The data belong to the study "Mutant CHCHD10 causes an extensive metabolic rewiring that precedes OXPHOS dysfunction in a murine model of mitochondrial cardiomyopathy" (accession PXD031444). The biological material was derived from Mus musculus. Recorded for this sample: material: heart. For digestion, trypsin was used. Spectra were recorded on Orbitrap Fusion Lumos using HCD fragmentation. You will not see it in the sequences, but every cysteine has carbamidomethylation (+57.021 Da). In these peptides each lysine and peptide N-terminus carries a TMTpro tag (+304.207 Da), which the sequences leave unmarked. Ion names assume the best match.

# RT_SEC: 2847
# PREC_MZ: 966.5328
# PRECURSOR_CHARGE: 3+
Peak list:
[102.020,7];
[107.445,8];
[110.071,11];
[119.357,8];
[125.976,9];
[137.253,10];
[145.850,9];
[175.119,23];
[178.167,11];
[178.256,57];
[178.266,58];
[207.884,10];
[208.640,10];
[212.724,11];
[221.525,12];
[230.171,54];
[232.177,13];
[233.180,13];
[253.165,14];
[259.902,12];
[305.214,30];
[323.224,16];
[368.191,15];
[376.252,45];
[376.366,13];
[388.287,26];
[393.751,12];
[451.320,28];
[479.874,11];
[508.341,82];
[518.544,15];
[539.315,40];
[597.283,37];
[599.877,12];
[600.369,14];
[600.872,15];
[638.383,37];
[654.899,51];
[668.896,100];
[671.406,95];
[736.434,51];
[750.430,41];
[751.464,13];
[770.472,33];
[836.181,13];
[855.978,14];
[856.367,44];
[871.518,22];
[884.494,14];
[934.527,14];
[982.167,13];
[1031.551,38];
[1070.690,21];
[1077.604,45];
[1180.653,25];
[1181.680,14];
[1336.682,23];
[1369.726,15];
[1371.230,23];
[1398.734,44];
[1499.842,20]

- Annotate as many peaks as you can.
  668.896 is b6 2+; 671.406 is y3; 508.341 is y2; 376.252 is b1; 1398.734 is y10; 750.430 is b7 2+; 539.315 is b2; 1031.551 is y6; 638.383 is b3; 770.472 is y4; 305.214 is tag ion; 451.320 is y1; 871.518 is y5; 1070.690 is b4; 1499.842 is b7; 600.872 is b5 2+ isotope; 368.191 is internal PNGV; 600.369 is b5 2+; 855.978 is b9 2+; 884.494 is b10 2+; 110.071 is Imm-H

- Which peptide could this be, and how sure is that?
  {"AYVKEHYPNGVCTVYGK": 0.99}

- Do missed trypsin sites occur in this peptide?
  The chain stayed uncut after K4, which makes 1.

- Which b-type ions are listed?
  b1, b2, b3, b4, b5, b6, b7, b9 and b10.

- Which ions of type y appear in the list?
  y1, y2, y3, y4, y5, y6 and y10.

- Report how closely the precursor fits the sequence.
  The calculated m/z equals 966.5315; accordingly, the error equals +1.3 ppm.